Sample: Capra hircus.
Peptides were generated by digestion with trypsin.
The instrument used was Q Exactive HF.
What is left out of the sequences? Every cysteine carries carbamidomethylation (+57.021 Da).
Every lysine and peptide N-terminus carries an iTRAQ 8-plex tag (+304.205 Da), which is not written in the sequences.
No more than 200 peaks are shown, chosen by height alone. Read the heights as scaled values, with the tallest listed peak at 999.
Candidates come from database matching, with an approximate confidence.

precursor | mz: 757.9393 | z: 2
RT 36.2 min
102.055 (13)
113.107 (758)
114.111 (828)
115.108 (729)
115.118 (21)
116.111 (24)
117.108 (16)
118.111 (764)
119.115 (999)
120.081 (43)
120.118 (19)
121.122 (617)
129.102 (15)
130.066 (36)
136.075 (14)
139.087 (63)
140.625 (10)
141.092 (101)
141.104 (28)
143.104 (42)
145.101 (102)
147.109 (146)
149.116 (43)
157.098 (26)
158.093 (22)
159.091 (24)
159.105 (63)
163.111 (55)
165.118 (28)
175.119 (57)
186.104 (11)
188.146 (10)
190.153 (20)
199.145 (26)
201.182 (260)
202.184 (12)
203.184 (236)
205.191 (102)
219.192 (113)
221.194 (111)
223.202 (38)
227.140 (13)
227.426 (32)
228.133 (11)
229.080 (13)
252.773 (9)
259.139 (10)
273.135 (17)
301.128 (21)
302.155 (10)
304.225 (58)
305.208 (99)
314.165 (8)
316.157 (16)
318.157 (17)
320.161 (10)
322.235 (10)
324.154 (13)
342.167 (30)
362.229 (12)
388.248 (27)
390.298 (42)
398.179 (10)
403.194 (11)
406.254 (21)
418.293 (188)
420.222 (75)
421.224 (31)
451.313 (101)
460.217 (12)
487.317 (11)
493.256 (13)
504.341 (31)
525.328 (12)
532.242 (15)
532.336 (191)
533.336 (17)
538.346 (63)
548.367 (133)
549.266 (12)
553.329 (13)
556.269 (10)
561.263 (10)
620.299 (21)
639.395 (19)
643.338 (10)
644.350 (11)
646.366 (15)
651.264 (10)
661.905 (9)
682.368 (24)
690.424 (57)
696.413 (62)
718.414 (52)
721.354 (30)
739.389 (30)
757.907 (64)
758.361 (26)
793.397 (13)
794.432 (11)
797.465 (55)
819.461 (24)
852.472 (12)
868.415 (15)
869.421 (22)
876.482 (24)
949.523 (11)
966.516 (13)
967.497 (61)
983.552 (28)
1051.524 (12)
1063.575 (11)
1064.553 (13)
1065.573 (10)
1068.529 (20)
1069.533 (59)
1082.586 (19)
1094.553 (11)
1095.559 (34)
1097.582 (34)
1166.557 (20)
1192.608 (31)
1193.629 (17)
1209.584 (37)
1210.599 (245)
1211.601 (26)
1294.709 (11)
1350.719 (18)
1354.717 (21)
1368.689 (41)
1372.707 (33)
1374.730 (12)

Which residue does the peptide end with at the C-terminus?
K, that is, lysine.

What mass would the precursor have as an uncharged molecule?
First m/z − 1.00728, then × 2: 1513.864 Da.

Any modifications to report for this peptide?
None.

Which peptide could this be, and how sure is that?
LNWTGTSK 0.99

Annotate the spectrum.
113.107,tag reporter
114.111,tag reporter
115.108,tag reporter
115.118,tag reporter
116.111,tag reporter
117.108,tag reporter
118.111,tag reporter
119.115,tag reporter
120.118,tag reporter
121.122,tag reporter
159.091,imm(W)
305.208,tag ion
390.298,a1
418.293,b1
451.313,y1
504.341,a2
532.336,b2
533.336,b2 isotope
538.346,y2
639.395,y3
690.424,a3
696.413,y4
718.414,b3
797.465,y5
819.461,b4
876.482,b5
966.516,y6-NH3
1064.553,b7
1097.582,y7
Probable co-eluting peptide: TFEGIDPK [z=2] - y2 548.367, b2 553.329, b3 682.368, b4 739.389, b5 852.472, b6 967.497